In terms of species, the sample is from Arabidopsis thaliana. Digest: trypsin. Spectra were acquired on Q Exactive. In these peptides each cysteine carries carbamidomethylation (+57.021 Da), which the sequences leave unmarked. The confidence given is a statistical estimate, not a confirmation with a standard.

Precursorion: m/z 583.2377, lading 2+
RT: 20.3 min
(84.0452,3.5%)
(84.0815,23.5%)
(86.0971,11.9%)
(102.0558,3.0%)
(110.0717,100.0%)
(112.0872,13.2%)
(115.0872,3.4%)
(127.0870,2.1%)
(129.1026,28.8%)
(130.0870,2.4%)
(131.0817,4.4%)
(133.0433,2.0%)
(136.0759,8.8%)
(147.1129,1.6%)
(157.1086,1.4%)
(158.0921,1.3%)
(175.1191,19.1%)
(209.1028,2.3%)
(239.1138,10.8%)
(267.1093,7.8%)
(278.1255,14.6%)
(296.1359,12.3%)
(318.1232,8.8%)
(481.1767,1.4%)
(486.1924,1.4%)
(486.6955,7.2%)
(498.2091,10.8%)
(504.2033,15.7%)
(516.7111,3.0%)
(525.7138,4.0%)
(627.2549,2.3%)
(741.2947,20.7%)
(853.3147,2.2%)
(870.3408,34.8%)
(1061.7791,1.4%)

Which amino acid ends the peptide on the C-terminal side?
R, arginine.

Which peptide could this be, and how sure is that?
SAHENEYCR
Match confidence: 0.99

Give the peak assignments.
84.05 (imm E-18), 102.06 (imm E), 110.07 (imm H), 112.09 (imm R-17), 131.08 (a2), 133.04 (imm C(cam)), 136.08 (imm Y), 157.11 (y1-18), 158.09 (y1-17), 175.12 (y1), 209.10 (AH internal), 239.11 (HE-28 internal), 267.11 (HE internal), 278.13 (b3-18), 296.14 (b3), 318.12 (y2-17), 498.21 (y3), 504.20 (y7^2), 627.25 (y4), 741.29 (y5), 853.31 (y6-17), 870.34 (y6)

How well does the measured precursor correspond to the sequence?
The calculated value is m/z 583.2382, and the resulting error is -0.8 ppm.

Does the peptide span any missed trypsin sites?
There are none.